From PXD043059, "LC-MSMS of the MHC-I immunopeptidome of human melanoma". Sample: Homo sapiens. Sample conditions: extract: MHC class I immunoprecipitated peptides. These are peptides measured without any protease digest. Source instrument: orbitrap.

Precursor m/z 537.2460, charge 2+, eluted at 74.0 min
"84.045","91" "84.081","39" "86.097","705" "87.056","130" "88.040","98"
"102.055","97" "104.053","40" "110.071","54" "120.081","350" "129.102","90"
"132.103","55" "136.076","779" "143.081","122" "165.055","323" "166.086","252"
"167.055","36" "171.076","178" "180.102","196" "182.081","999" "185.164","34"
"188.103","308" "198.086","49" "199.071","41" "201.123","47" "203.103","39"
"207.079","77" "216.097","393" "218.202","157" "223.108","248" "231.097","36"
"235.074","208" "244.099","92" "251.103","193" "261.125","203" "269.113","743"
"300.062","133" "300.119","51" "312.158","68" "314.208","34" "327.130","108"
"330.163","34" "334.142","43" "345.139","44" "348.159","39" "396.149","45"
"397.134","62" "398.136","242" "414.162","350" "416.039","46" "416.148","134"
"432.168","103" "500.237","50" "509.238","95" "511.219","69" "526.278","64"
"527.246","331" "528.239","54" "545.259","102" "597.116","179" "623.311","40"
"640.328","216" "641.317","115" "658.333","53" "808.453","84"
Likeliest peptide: NTESILM(ox)SY (0.99)
Calculated mass: 1072.4747 Da
Explained intensity: 69%
Cleavages seen: 7 of 8
Protein match: WW domain-binding protein 2 (WBP2, Q969T9)
Protein positions: 17-25
Species: Homo sapiens
Interpreted peaks: 84.05 (E-H2O immonium); 86.10 (L/I immonium); 87.06 (a1); 102.06 (E immonium); 104.05 (M immonium); 136.08 (Y immonium); 182.08 (y1); 188.10 (a2); 198.09 (b2-H2O); 199.07 (b2-NH3); 201.12 (internal-SI); 203.10 (internal-TE-CO); 207.08 (internal-M(ox)S-CO); 216.10 (b2); 231.10 (internal-TE); 235.07 (internal-M(ox)S); 251.10 (y2-H2O); 261.13 (internal-LM(ox)); 269.11 (y2); 314.21 (internal-SIL); 327.13 (b3-H2O); 330.16 (internal-ESI); 345.14 (b3); 348.16 (internal-LM(ox)S); 398.14 (y3-H2O); 414.16 (b4-H2O); 416.15 (y3); 432.17 (b4); 511.22 (y4-H2O); 527.25 (b5-H2O); 528.24 (precursor-H2O^2); 545.26 (b5); 640.33 (b6-H2O); 641.32 (b6-NH3); 658.33 (b6)